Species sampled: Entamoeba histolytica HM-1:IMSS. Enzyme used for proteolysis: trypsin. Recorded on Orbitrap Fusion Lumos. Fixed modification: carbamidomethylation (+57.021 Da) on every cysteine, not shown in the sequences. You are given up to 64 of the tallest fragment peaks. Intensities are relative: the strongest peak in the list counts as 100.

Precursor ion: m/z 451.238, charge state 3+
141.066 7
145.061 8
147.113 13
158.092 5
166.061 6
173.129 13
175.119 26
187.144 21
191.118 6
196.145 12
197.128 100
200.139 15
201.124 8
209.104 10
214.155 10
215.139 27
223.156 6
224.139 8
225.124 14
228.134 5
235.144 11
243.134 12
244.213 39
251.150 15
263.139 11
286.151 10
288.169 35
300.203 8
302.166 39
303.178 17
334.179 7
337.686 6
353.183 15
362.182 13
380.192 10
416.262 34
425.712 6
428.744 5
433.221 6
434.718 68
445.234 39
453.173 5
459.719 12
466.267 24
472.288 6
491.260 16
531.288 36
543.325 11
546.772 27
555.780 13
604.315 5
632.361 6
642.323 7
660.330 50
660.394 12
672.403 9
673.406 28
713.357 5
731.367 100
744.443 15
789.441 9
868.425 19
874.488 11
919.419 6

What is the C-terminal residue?
R (arginine).

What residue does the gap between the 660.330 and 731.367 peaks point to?
Gap 71.037: alanine (A), residue mass 71.037.

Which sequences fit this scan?
QLELHAEDLQR
Posterior probability: 0.99

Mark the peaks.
{"y6+": 731.367, "y7++": 434.718, "y5+": 660.330, "b5-H2O++": 302.166, "prec-H2O+++": 445.234, "y4+": 531.288, "y3+": 416.262, "y9-H2O++": 546.772, "int LE-CO": 215.139, "y1+": 175.119, "b4-H2O+": 466.267, "y7+": 868.425, "y2+": 303.178, "y8++": 491.260, "int LH": 251.150, "b3-H2O+": 353.183, "b2-NH3+": 225.124, "int ELH-H2O": 362.182, "y9++": 555.780, "int LE": 243.134, "b8-H2O++": 459.719, "y2-NH3+": 286.151, "int HA": 209.104, "a2+": 214.155, "int ELH": 380.192, "b2-H2O+": 224.139, "y5-H2O+": 642.323, "b8-NH3+": 919.419, "b6-H2O++": 337.686, "y7-H2O++": 425.712, "int LH-CO": 223.156, "y6-H2O+": 713.357, "b5-NH3+": 604.315, "int HAED": 453.173, "y1-NH3+": 158.092}

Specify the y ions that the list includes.
y1, y2, y3, y4, y5, y6, y7, y8 and y9.

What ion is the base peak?
m/z 731.367, ion y6+, the last 6 residues (AEDLQR), charge 1+.

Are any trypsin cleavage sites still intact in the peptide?
None.

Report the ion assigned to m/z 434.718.
mz=434.718; ion=y7++; description=the last 7 residues (HAEDLQR), charge 2+